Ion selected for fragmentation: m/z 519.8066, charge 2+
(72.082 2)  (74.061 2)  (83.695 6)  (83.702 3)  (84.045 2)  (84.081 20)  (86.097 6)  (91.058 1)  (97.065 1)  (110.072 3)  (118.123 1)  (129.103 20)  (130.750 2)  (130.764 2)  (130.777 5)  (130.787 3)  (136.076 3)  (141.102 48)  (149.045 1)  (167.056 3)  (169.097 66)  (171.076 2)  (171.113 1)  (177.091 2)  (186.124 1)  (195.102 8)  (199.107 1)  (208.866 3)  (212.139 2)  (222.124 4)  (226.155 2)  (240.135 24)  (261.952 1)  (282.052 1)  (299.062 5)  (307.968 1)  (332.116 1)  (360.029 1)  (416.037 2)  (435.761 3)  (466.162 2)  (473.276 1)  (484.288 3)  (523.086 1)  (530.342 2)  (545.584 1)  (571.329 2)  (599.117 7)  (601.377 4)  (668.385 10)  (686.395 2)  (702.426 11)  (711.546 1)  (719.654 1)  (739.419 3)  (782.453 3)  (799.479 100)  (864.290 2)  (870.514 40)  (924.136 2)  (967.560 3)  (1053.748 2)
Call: APAPTARNKL
Conf.: firm, 99%
Other candidates: none found
Modified residues: none
Elemental formula: C45H79N15O13
Monoisotopic mass: 1037.5982 Da
Intensity explained: 75%
Species: Homo sapiens
Assignments: 530.342 y4, 601.377 y5, 702.426 y6, 799.479 y7, 870.514 y8, 435.761 y8++, 967.560 y9, 484.288 y9++, 169.097 b2, 240.135 b3, 782.453 y7-NH3, 222.124 b3-H2O, 141.102 a2, 212.139 a3, 171.113 int(PT-CO), 199.107 int(PT), 668.385 int(PTARNK), 74.061 Imm-T, 84.081 Imm-K-NH3, 86.097 Imm-L/I

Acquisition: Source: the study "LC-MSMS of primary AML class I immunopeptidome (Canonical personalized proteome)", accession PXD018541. Sample source (organism): Homo sapiens. The sample: material: leukemic blasts; clinical group: acute myeloid leukemia; extract: MHC class I peptides. The spectra come from peptides that were not subjected to protease digestion. Instrument used: Q Exactive HF.